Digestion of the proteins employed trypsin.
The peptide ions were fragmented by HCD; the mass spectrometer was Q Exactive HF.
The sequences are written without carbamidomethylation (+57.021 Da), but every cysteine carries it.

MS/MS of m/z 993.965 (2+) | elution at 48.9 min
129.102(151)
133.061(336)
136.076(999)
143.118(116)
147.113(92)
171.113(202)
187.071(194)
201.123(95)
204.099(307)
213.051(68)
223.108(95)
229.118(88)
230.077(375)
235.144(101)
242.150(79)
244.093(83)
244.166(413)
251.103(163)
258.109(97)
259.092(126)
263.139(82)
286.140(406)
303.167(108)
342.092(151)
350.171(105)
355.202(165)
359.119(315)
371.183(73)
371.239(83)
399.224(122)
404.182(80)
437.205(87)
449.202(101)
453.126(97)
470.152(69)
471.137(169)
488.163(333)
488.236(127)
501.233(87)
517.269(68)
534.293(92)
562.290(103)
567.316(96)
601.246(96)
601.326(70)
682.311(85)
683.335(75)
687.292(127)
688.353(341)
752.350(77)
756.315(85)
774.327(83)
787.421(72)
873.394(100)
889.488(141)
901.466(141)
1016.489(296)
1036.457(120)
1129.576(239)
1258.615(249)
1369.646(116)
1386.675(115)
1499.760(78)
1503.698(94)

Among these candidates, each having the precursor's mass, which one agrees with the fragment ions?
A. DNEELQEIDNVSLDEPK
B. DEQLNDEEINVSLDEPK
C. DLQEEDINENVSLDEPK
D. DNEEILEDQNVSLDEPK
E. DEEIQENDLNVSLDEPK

Candidate A. Matched ions (b and y): 15 for A, 7 for B, 8 for C, 13 for D and 8 for E.

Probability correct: 99%
Ions assigned:
244.166  y2
230.077  b2
688.353  y6
488.163  b4
359.119  b3
1016.489  y9
1258.615  y11
1129.576  y10
471.137  b4-NH3
355.202  y3-H2O
129.102  y1-H2O
342.092  b3-NH3
901.466  y8
488.236  y4
259.092  int(EE)
1369.646  y12-NH3
1386.675  y12
258.109  int(QE)
601.246  b5
201.123  int(SL)
147.113  y1
229.118  int(ID)
244.093  int(NE)
242.150  int(LQ)
1499.760  y13
787.421  y7
470.152  b4-H2O
213.051  b2-NH3